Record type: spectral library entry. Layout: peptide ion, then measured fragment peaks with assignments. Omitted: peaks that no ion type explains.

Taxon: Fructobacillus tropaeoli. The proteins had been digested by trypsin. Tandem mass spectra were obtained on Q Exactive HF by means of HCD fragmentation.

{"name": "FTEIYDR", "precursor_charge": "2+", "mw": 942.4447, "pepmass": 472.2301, "peakList": [[74.061, 8, "Imm-T"], [84.045, 6, "Imm-E-H2O"], [86.097, 52, "Imm-L/I"], [102.055, 2, "Imm-E"], [112.087, 3, "Imm-R-NH3"], [120.081, 100, "Imm-F"], [136.076, 15, "Imm-Y"], [158.093, 3, "y1-NH3+"], [175.119, 33, "y1+"], [221.128, 27, "a2+"], [231.115, 12, "b2-H2O+"], [249.123, 7, "b2+"], [290.144, 4, "y2+"], [360.154, 2, "b3-H2O+"], [453.211, 15, "y3+"], [566.293, 17, "y4+"], [695.336, 18, "y5+"], [796.385, 3, "y6+"]]}
Assignment confidence: 0.99